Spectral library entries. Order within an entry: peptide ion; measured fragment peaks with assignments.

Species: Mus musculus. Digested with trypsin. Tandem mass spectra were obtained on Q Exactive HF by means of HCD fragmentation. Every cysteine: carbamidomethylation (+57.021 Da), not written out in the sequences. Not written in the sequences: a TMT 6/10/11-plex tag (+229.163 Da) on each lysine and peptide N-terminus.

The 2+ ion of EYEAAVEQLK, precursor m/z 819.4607
mass=136.076;height=2 (immonium Y)
mass=173.150;height=5
mass=175.156;height=4
mass=176.160;height=6
mass=186.153;height=5
mass=188.160;height=8
mass=229.167;height=2
mass=230.170;height=100 (cleaved tag)
mass=230.177;height=11
mass=248.181;height=2
mass=258.109;height=2
mass=293.113;height=4
mass=301.429;height=7
mass=331.217;height=17 (a(1)+)
mass=349.243;height=20
mass=357.177;height=2 (int VEQ)
mass=359.212;height=27 (b(1)+)
mass=364.150;height=4 (int YEA)
mass=371.193;height=2 (int EQL)
mass=376.254;height=2
mass=376.275;height=27 (y(1)+)
mass=377.238;height=59
mass=435.187;height=2 (int YEAA)
mass=462.327;height=14
mass=489.339;height=2
mass=489.359;height=13 (y(2)+)
mass=490.323;height=62
mass=494.281;height=8 (a(2)+)
mass=522.276;height=11 (b(2)+)
mass=575.413;height=9
mass=600.392;height=5 (y(3)-NH3+)
mass=603.407;height=52
mass=617.419;height=10 (y(3)+)
mass=623.324;height=11 (a(3)+)
mass=646.451;height=3
mass=651.319;height=28 (b(3)+)
mass=660.428;height=4
mass=662.444;height=11
mass=672.429;height=20
mass=690.439;height=44
mass=694.362;height=5 (a(4)+)
mass=722.356;height=27 (b(4)+)
mass=728.451;height=2 (y(4)-H2O+)
mass=746.461;height=11 (y(4)+)
mass=765.398;height=6 (a(5)+)
mass=773.475;height=3
mass=791.487;height=16
mass=793.393;height=34 (b(5)+)
mass=801.472;height=4
mass=845.529;height=6 (y(5)+)
mass=864.469;height=3 (a(6)+)
mass=892.462;height=15 (b(6)+)
mass=916.568;height=5 (y(6)+)
mass=987.604;height=4 (y(7)+)
mass=993.509;height=2 (a(7)+)
mass=1021.505;height=10 (b(7)+)
mass=1038.530;height=3
mass=1116.646;height=2 (y(8)+)
mass=1149.562;height=6 (b(8)+)
mass=1262.647;height=2 (b(9)+)
mass=1279.709;height=3 (y(9)+)
mass=1479.788;height=3
mass=1480.788;height=4
mass=1483.799;height=3
Conf.: almost certain

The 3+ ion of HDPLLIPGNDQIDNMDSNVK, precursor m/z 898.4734
mass=155.082;height=8 (int PG)
mass=167.081;height=2
mass=173.150;height=2
mass=175.119;height=5
mass=176.160;height=3
mass=183.149;height=2 (int PL-CO)
mass=185.056;height=2
mass=188.160;height=2
mass=197.129;height=2
mass=202.082;height=2 (int SN)
mass=211.144;height=2 (int PL)
mass=212.067;height=2
mass=230.077;height=9 (int ND)
mass=230.170;height=59 (cleaved tag)
mass=230.177;height=6
mass=244.093;height=8 (int DQ)
mass=248.181;height=7
mass=269.124;height=18 (int PGN)
mass=270.109;height=2
mass=273.213;height=4
mass=287.098;height=2 (int GND)
mass=290.158;height=5 (b(3)++)
mass=301.207;height=2
mass=301.426;height=12
mass=323.909;height=2
mass=332.703;height=2
mass=333.204;height=2
mass=338.146;height=4
mass=339.234;height=2 (a(1)+)
mass=366.141;height=5
mass=367.125;height=4
mass=367.229;height=21 (b(1)+)
mass=376.275;height=44 (y(1)+)
mass=384.151;height=45 (int PGND)
mass=401.178;height=15
mass=415.156;height=2 (int GNDQ)
mass=475.344;height=16 (y(2)+)
mass=477.174;height=2
mass=478.156;height=5
mass=481.253;height=2
mass=482.256;height=100 (b(2)+)
mass=494.200;height=2
mass=495.183;height=7
mass=512.210;height=16 (int PGNDQ)
mass=579.309;height=10 (b(3)+)
mass=586.771;height=2
mass=589.389;height=11 (y(3)+)
mass=597.298;height=4
mass=625.294;height=5 (int PGNDQI)
mass=664.398;height=17 (a(4)+)
mass=676.419;height=28 (y(4)+)
mass=692.393;height=43 (b(4)+)
mass=724.672;height=2
mass=740.320;height=5
mass=771.370;height=3
mass=777.483;height=25 (a(5)+)
mass=791.446;height=19 (y(5)+)
mass=805.477;height=58 (b(5)+)
mass=890.567;height=9 (a(6)+)
mass=918.562;height=25 (b(6)+)
mass=922.486;height=7 (y(6)+)
mass=1036.530;height=6 (y(7)+)
mass=1151.557;height=8 (y(8)+)
mass=2331.102;height=2
Conf.: almost certain